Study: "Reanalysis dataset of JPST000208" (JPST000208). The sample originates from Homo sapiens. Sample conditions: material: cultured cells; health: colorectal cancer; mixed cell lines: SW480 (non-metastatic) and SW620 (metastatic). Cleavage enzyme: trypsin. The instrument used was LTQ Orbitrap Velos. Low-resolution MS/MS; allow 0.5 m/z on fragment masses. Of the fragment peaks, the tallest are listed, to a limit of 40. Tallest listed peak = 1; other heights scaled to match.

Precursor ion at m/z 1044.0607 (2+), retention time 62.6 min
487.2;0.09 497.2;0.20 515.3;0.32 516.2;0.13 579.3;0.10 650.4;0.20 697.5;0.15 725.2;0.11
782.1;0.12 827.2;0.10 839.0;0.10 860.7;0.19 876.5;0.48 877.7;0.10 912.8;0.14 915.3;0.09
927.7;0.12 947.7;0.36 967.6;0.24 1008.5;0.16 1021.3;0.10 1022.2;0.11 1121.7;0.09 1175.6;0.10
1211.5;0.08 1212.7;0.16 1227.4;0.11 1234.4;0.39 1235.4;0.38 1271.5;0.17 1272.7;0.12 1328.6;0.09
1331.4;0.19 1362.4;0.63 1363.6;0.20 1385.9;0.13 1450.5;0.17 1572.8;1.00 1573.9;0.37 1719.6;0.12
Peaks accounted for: 487.2 [a5] | 497.2 [b5-H2O] | 515.3 [b5] | 516.2 [b5 13C] | 579.3 [y5] | 650.4 [y6] | 697.5 [a7] | 725.2 [b7] | 860.7 [y15²⁺] | 876.5 [y8] | 877.7 [y8 13C] | 947.7 [y9] | 1211.5 [b11] | 1234.4 [y11] | 1235.4 [y11 13C] | 1362.4 [y12] | 1363.6 [y12 13C] | 1572.8 [y14] | 1573.9 [y14 13C]
Leading candidate: [-17.0265]-QGAKFPIKWTAPEAALYGR [90%]
Modifications: cyclisation to pyroglutamate on the N-terminus | Calculated mass: 2086.1000 Da | Matched intensity: 67% | Neutral mass: 2086.107 Da | Residues the ladder does not order: Q1-K4, P6-I7, W9-T10, P12-E13, A15-R19